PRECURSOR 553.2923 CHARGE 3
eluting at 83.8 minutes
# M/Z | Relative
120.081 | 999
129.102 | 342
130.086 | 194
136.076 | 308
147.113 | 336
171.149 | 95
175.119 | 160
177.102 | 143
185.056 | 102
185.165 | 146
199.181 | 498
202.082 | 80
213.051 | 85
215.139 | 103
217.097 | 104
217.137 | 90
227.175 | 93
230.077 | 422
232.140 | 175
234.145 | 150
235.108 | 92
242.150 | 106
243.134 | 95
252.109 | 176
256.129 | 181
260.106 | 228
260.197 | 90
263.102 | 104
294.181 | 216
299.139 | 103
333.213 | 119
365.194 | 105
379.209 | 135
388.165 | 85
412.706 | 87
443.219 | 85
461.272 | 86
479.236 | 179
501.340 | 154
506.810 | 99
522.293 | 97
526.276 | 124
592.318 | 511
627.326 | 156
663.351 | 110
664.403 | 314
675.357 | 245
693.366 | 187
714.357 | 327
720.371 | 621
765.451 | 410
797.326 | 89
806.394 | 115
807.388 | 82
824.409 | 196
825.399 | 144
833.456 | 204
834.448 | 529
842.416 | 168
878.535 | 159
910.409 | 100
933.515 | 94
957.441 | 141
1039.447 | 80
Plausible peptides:
#1 GGHINLTMLGAMQVSK at M+1 (90%)
Monoisotopic mass: 1655.8487 Da
Share of listed intensity explained: 36%
Bonds covered: 12 of 15
Observed mass: 1656.855 Da (M+1 peak)
Peak assignments:
- 147.113: y1
- 234.145: y2
- 333.213: y3
- 461.272: y4
- 663.351: y6
- 720.371: y7
- 833.456: y8
- 252.109: b3
- 365.194: b4
- 479.236: b5
- 592.318: b6
- 693.366: b7
- 824.409: b8
- 412.706: b8(2+)
- 129.102: y1-H2O
- 130.086: y1-NH3
- 675.357: b7-H2O
- 806.394: b8-H2O
- 807.388: b8-NH3
- 242.150: internal LGA
- 260.106: internal GAM
- 388.165: internal GAMQ

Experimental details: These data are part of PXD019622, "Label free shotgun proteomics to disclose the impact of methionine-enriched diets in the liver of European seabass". Source organism: Dicentrarchus labrax. Sample conditions: material: liver; time: 85 days of feeding. Proteolysis was carried out with trypsin. Spectra from Q Exactive.